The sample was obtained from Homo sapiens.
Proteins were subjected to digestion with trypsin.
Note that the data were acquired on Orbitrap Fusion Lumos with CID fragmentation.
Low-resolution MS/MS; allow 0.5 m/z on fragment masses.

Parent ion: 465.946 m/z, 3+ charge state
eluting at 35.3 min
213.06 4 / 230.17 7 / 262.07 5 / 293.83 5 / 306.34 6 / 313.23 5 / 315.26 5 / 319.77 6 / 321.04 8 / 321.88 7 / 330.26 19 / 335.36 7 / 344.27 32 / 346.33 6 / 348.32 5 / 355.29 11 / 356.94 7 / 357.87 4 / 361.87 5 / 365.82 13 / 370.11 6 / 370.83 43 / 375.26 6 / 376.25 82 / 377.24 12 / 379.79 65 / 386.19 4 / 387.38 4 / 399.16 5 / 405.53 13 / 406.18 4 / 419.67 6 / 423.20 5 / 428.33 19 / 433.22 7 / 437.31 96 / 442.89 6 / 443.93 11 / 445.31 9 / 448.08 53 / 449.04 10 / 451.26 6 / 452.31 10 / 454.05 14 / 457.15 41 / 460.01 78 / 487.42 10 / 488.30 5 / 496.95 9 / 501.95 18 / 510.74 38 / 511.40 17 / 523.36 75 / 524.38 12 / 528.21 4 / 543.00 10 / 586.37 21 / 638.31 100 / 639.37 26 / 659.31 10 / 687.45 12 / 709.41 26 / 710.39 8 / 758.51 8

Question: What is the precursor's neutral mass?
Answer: 1394.816 Da; that is (m/z − 1.00728) times 3.

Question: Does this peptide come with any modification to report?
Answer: Yes, a TMT 6/10/11-plex tag on K2 and a TMT 6/10/11-plex tag on K8.

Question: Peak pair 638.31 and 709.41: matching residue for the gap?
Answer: For a gap of 71.10, the match is alanine (A), with residue mass 71.04.

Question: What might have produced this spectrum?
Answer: VK[TMT6plex]ETADFK[TMT6plex] (confidence 0.98)

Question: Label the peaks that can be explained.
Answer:
b4++ 344.27
y4++ 355.29
b5-H2O++ 370.83
y1+ 376.25
y1+ 13C 377.24
b5++ 379.79
b6-H2O++ 428.33
b6++ 437.31
precursor-H2O+++ 460.01
b7-H2O++ 501.95
b7++ 510.74
y2+ 523.36
y2+ 13C 524.38
b3+ 586.37
y3+ 638.31
y3+ 13C 639.37
b4+ 687.45
y4+ 709.41
y4+ 13C 710.39
b5+ 758.51

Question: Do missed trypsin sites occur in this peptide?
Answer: Number missed: 1, directly after K2.

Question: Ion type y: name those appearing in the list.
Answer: y1, y2, y3 and y4.